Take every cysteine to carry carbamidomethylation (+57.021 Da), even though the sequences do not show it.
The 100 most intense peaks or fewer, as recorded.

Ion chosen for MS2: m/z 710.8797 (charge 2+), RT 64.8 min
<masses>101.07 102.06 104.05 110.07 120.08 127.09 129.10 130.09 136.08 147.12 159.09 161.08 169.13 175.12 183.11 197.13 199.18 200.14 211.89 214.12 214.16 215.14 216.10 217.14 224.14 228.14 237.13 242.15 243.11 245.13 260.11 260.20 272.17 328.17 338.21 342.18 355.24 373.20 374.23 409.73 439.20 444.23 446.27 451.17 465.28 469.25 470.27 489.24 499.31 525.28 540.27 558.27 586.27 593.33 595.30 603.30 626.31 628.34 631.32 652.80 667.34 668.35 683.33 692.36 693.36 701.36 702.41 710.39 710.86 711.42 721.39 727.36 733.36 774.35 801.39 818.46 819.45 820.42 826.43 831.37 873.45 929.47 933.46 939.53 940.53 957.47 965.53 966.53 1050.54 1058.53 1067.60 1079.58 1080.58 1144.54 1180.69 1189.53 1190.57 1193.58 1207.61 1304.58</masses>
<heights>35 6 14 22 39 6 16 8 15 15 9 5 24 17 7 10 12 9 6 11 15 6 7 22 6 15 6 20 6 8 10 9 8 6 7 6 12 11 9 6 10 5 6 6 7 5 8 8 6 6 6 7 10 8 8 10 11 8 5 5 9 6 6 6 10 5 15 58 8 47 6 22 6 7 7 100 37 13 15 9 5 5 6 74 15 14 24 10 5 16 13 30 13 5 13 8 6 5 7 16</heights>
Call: GGVQNFPQFSALR (0.99)
Chemical formula: C64H97N19O18 | Error: +13.3 ppm | Explained intensity: 28% | Backbone bonds with an ion: 7 of 12 | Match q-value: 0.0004 | Protein match: E3 ubiquitin-protein ligase HUWE1 (HUWE1, Q7Z6Z7) | Cleavage: one end was not made by the enzyme
Peak identities: 101.07 [imm Q] | 120.08 [imm F] | 175.12 [y(1)] | 214.12 [b(3)] | 342.18 [b(4)] | 409.73 [y(7)^2] | 439.20 [b(5)-NH3] | 446.27 [y(4)] | 586.27 [b(6)-NH3] | 595.30 [y(10)-H2O^2] | 603.30 [b(6)] | 683.33 [b(7)-NH3] | 721.39 [y(6)] | 818.46 [y(7)] | 957.47 [b(9)-H2O] | 965.53 [y(8)] | 966.53 [y(8) 13C] | 1079.58 [y(9)] | 1080.58 [y(9) 13C] | 1207.61 [y(10)]

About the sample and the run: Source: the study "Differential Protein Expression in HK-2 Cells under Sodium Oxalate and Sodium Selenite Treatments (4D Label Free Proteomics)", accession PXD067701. The biological material was derived from Homo sapiens. Sample conditions: strain: HK-2; material: cells. The digesting enzyme was trypsin. How were the spectra acquired? On Q Exactive, using HCD.